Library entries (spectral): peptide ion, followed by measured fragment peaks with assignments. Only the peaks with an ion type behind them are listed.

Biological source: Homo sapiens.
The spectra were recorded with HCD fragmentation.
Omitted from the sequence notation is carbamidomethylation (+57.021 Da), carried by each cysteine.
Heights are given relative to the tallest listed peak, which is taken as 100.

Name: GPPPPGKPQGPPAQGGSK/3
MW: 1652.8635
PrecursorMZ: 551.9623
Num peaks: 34
127.087 90 a2
129.103 18 y1-H2O
130.087 2 y1-NH3
147.113 3 y1
155.082 69 b2
167.118 4 int PP-CO
186.124 4 int GK
195.113 9 int PP
224.140 1 a3
226.119 1 int PQ
252.134 8 b3
283.177 10 int PGK
291.167 2 y3
348.188 6 y4
380.230 12 int PPGK
459.220 1 y5-NH3
468.253 7 y15+++
476.246 2 y5
477.283 6 int PPPGK
500.603 9 y16+++
512.266 1 y11++
532.956 1 y17+++
576.312 2 y12++
644.339 3 y7
653.350 28 y14++
692.870 4 y15-H2O++
693.367 4 y15-NH3++
701.876 100 y15++
741.397 6 y8
750.403 87 y16++
798.410 5 y9
926.464 1 y10
1023.524 23 y11
1305.688 9 y14
Posterior probability: 98%